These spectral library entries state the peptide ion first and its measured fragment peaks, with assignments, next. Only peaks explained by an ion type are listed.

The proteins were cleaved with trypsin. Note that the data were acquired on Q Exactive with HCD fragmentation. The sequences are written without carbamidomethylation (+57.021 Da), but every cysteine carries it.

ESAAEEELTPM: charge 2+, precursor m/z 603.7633
150.059, int 2 [y1]
247.111, int 100 [y2]
270.109, int 4 [b3-H2O]
330.132, int 3 [int. AEE]
341.146, int 5 [b4-H2O]
348.159, int 5 [y3]
359.156, int 2 [b4]
370.124, int 2 [int. EEE-H2O]
388.134, int 4 [int. EEE]
470.188, int 5 [b5-H2O]
488.197, int 3 [b5]
599.229, int 5 [b6-H2O]
617.241, int 3 [b6]
746.285, int 5 [b7]
Estimated confidence: 99%

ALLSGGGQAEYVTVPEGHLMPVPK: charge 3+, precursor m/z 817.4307
110.072, int 7 [Imm-H]
129.102, int 6 [y1-H2O]
136.076, int 24 [Imm-Y]
147.113, int 6 [y1]
157.134, int 45 [a2]
173.128, int 7 [int. LS-CO]
185.129, int 60 [b2]
201.124, int 15 [int. LS]
244.166, int 41 [y2]
298.213, int 14 [b3]
385.243, int 6 [b4]
440.288, int 12 [y4]
534.271, int 5 [int. PEGHL]
552.798, int 22 [y10²⁺]
571.334, int 6 [y5]
665.308, int 14 [int. PEGHLM]
878.494, int 7 [y8]
883.972, int 6 [y16²⁺]
884.448, int 8 [b10]
1033.518, int 6 [y20²⁺]
1047.504, int 6 [b11]
1077.038, int 7 [y21²⁺]
1104.589, int 100 [y10]
1203.655, int 12 [y11]
1229.608, int 4 [b13-H2O]
1304.709, int 28 [y12]
1403.781, int 10 [y13]
1566.846, int 11 [y14]
1695.856, int 5 [y15]
Estimated confidence: 99%